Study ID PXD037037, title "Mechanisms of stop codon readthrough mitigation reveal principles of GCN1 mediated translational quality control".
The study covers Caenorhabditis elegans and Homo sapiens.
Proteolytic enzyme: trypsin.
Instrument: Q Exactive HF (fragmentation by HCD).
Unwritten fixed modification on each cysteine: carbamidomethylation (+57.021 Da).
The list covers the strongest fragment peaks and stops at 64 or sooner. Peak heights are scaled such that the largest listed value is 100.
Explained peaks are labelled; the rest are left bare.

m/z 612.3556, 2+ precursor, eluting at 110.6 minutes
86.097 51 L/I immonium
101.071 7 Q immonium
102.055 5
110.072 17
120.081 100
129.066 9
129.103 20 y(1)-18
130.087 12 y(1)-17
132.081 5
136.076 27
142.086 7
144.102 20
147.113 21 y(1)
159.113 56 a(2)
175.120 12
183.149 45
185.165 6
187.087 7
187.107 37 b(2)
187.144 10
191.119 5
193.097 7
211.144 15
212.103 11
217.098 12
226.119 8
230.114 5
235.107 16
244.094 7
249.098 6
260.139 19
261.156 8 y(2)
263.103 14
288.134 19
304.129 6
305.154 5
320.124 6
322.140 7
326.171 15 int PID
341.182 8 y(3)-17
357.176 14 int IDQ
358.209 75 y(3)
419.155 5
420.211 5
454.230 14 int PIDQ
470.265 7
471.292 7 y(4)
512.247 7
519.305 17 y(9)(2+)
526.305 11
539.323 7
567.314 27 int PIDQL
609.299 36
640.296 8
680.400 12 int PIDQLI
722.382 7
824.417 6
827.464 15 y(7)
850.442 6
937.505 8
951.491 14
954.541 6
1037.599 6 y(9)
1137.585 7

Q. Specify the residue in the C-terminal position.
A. Lysine, K.

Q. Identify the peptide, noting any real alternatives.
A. SVPIDQLIPNK
Chance of being right: 0.99
Also possible: none
Likely also present: TWLAIGYSADK (2+), giving b(2) 288.134, y(4) 420.211, y(6) 640.296, y(8) 824.417, y(9) 937.505